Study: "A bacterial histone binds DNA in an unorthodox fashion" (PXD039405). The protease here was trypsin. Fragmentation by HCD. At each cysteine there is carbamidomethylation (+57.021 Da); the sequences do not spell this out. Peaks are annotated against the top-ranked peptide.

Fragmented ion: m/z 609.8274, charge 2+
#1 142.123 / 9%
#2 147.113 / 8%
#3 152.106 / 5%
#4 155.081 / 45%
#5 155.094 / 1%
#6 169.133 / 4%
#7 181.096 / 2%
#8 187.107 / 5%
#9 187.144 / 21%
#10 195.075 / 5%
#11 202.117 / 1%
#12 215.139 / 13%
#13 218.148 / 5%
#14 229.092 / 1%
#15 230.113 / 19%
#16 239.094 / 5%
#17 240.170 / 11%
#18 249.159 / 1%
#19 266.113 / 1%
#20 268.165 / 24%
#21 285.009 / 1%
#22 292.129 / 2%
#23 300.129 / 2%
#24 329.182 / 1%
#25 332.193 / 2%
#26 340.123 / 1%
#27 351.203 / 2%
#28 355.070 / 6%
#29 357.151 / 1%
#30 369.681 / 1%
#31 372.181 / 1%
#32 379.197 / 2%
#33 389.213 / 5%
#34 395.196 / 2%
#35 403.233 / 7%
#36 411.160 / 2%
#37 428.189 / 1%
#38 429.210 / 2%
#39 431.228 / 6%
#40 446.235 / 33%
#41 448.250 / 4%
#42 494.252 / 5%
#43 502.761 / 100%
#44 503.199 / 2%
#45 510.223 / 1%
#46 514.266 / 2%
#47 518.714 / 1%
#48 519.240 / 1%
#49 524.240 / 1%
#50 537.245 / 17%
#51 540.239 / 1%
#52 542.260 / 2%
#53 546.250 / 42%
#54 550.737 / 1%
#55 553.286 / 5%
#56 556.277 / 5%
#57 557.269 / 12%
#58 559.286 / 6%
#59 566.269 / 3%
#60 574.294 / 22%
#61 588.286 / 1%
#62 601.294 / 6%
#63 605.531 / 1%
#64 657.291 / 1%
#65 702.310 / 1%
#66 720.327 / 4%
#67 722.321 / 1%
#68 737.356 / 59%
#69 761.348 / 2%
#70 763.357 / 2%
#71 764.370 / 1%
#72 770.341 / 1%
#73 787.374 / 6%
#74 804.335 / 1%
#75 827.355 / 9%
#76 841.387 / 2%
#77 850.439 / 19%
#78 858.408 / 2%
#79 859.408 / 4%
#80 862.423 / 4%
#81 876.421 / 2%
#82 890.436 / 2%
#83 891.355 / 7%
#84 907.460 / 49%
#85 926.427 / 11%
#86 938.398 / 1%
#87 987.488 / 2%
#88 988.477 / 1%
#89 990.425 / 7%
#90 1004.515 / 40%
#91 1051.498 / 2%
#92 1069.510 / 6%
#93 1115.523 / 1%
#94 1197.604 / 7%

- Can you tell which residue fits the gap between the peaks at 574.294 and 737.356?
  Gap of 163.062 observed, consistent with residue mass 163.063 for tyrosine (Y).

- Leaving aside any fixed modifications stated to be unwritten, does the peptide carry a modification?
  No modification to report.

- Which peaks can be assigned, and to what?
  147.113 y1 +K; 218.148 y2 +A; 332.193 y3 +N; 389.213 y4 +G; 446.235 y5 +G; 574.294 y6 +Q; 737.356 y7 +Y; 850.439 y8 +I; 907.460 y9 +G; 1004.515 y10 +P; 502.761 y10++; 553.286 y11++ +T; 215.139 b2 +LT; 429.210 y5-NH3; 557.269 y6-NH3; 720.327 y7-NH3; 890.436 y9-NH3; 987.488 y10-NH3; 494.252 y10-NH3++; 351.203 b4-H2O; 187.144 a2; 155.081 int. PG; 229.092 int. GGN; 268.165 int. PGI; 292.129 int. YQ; 300.129 int. GGNA; 357.151 int. QGGN; 431.228 int. PGIY; 559.286 int. PGIYQ

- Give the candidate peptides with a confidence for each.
  LTPGIYQGGNAK
Confidence: secure, 99%
Further peaks fit a co-eluting peptide: TQVSM[+15.9949]FDM[+15.9949]TK (2+), giving 230.113 b2; 329.182 b3; 395.196 y3; 510.223 y4; 657.291 y5; 891.355 y7; 990.425 y8